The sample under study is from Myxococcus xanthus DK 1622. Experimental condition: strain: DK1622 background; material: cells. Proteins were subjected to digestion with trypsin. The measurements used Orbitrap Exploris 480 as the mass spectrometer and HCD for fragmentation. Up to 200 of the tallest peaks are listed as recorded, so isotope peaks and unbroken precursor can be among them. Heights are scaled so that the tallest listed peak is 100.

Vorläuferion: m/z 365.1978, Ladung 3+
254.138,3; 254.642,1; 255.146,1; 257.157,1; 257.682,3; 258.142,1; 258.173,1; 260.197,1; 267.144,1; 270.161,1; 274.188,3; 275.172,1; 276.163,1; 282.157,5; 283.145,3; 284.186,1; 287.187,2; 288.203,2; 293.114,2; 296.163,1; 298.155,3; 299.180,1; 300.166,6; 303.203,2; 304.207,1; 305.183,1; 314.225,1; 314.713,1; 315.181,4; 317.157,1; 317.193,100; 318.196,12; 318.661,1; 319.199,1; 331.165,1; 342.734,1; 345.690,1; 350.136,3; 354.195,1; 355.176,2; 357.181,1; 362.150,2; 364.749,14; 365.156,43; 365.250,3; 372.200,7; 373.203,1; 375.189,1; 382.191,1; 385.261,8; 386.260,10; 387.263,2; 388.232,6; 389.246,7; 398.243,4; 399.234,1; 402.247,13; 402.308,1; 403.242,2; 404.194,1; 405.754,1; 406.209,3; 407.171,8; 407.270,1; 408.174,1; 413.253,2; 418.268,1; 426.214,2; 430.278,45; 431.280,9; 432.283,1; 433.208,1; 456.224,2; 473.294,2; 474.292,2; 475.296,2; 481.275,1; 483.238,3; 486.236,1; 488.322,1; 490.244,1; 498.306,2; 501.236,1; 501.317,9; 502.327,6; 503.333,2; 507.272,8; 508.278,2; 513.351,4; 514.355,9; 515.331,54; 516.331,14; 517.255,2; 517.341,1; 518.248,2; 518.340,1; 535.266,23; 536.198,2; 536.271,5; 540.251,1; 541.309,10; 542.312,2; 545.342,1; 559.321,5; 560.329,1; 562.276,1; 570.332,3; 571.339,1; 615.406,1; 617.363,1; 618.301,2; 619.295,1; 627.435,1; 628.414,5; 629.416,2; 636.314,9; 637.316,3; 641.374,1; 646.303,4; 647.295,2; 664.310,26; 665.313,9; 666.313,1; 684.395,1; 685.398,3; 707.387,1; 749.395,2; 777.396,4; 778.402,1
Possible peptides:
1. KWGYELAAR	almost certain
Modifications: none
Formula: C51H76N14O13
Precursor mass error: -0.1 ppm
Backbone bonds with an ion: 5 of 8
Organism: Myxococcus xanthus
Measured neutral mass: 1092.572 Da
Peak annotations: 287.187 a2; 293.114 YE internal; 298.155 b2-17; 300.166 y3-17; 315.181 b2; 317.193 y3; 318.196 y3 isotope; 319.199 y3 2nd isotope; 350.136 GYE internal; 354.195 b3-18; 355.176 b3-17; 372.200 b3; 373.203 b3 isotope; 407.171 WGY internal; 408.174 WGY internal isotope; 413.253 y4-17; 430.278 y4; 431.280 y4 isotope; 432.283 y4 2nd isotope; 507.272 a4; 508.278 a4 isotope; 517.255 b4-18; 535.266 b4; 536.271 b4 isotope; 541.309 y5-18; 542.312 y5-18 isotope; 559.321 y5; 560.329 y5 isotope; 636.314 a5; 637.316 a5 isotope; 646.303 b5-18; 664.310 b5; 665.313 b5 isotope; 666.313 b5 2nd isotope; 749.395 a6; 777.396 b6; 778.402 b6 isotope